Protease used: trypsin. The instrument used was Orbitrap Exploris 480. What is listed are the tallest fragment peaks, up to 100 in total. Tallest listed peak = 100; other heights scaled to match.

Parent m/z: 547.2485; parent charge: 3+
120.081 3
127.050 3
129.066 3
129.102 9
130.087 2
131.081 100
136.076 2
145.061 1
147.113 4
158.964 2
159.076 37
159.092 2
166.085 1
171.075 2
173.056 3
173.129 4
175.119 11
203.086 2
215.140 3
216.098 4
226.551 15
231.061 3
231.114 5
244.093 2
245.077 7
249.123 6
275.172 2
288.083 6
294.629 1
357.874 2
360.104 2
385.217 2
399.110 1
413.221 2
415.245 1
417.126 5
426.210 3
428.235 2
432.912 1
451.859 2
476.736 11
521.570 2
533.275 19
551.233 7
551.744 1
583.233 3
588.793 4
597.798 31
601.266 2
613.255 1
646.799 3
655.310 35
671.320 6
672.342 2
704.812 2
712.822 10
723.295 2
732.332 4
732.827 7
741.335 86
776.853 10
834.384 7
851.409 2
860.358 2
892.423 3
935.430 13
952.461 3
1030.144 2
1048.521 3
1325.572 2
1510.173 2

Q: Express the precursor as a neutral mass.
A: A neutral mass of 1638.724 Da follows from (m/z − 1.00728) × 3.

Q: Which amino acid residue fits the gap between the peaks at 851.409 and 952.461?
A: The spacing of 101.052 matches threonine (T), whose residue mass is 101.048.

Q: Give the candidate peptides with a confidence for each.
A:
* SAGDDEITYNENRR (0.99)

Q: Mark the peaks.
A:
* 131.081 = a2
* 741.335 = y12(2+)
* 159.076 = b2
* 655.310 = y10(2+)
* 597.798 = y9(2+)
* 533.275 = y8(2+)
* 935.430 = y7-NH3
* 476.736 = y7(2+)
* 175.119 = y1
* 712.822 = y11(2+)
* 776.853 = y13(2+)
* 834.384 = y6-NH3
* 245.077 = int(DE)
* 732.827 = y12-NH3(2+)
* 671.320 = y5-NH3
* 288.083 = int(GDD)
* 417.126 = int(GDDE)
* 732.332 = y12-H2O(2+)
* 588.793 = y9-H2O(2+)
* 216.098 = b3
* 1048.521 = y8-NH3
* 173.056 = int(GD)
* 129.066 = int(AG)
* 646.799 = y10-NH3(2+)
* 952.461 = y7
* 231.061 = int(DD)
* 215.140 = int(IT)
* 426.210 = y6(2+)
* 136.076 = Y immonium
* 428.235 = y3-NH3
* 851.409 = y6
* 244.093 = int(NE)
* 360.104 = int(DDE)
* 145.061 = int(GD-CO)